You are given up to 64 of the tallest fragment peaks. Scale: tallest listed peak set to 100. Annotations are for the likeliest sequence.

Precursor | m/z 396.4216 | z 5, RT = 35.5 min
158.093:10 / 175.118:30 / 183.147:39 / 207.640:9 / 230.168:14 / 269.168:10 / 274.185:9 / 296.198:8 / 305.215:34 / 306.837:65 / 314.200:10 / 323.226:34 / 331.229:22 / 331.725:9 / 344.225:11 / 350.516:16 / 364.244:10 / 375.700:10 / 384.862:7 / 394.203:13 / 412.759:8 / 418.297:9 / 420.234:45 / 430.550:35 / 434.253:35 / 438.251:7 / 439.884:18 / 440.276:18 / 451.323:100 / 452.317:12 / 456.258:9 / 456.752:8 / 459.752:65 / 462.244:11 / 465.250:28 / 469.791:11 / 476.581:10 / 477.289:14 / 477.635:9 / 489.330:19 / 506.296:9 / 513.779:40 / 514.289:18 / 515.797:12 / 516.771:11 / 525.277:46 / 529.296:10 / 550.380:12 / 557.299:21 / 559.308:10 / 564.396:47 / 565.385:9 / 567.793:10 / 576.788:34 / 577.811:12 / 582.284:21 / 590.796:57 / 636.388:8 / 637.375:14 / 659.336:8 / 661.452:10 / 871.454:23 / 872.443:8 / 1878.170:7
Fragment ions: 451.323 -> y1 | 564.396 -> y2 | 661.452 -> y3 | 331.229 -> y3^2 | 459.752 -> b5^2 | 306.837 -> b5^3 | 525.277 -> b6^2 | 350.516 -> b6^3 | 590.796 -> b7^2 | 394.203 -> b7^3 | 659.336 -> b8^2 | 439.884 -> b8^3 | 274.185 -> y2-17^2 | 516.771 -> b6-17^2 | 582.284 -> b7-17^2 | 305.215 -> intact tag
Rank 1: [TMTpro]-RRGEDMMHPLK[TMTpro] (0.98)
Chemical formula: C72[13C]14H146N22[15N]4O22S2 | Calculated mass: 1977.0898 Da | Matched intensity: 42% | Backbone bonds with an ion: 6 of 10 | Measured neutral mass: 1977.072 Da

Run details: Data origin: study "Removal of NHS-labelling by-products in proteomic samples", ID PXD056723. Species in the dataset: Homo sapiens and Bos taurus. Recorded for this sample: strain: Expi293; material: cell line tryptic peptides; treatment: Tris quench. enzyme=trypsin. These are HCD spectra acquired on Orbitrap Ascend.